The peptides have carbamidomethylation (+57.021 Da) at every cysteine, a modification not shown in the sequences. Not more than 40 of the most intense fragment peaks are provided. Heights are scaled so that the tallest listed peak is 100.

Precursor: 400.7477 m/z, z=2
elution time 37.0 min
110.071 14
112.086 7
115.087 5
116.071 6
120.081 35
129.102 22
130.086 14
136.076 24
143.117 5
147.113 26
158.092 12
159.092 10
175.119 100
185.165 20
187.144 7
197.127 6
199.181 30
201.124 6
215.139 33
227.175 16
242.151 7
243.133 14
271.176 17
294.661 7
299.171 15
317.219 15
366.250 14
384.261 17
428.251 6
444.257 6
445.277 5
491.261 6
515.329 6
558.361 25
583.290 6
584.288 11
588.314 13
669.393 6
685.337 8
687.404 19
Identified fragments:
y(1) 147.113
y(3) 317.219
y(4) 445.277
y(5) 558.361
y(6) 687.404
b(2) 243.133
y(1)-H2O 129.102
y(1)-NH3 130.086
y(4)-NH3 428.251
y(6)-H2O 669.393
a(2) 215.139
internal LQG 299.171
Putative peptide: LELQGIK (prob. 0.99)
Modified residues: none
Molecular formula: C36H65N9O11
Mass error: +0.6 ppm
Backbone bonds with an ion: 5 of 6
Source protein: Nucleoredoxin (NXN, G1SH26)
Protein positions: 531-537
Taxon: Oryctolagus cuniculus
Observed mass: 799.481 Da
Order not shown by the fragments: G5-I6

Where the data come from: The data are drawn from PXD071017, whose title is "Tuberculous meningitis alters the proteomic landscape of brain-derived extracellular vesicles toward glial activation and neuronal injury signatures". Sample from Oryctolagus cuniculus. Sample details: material: brain-derived extracellular vesicles. enzyme=trypsin. The instrument used was Orbitrap Exploris 240.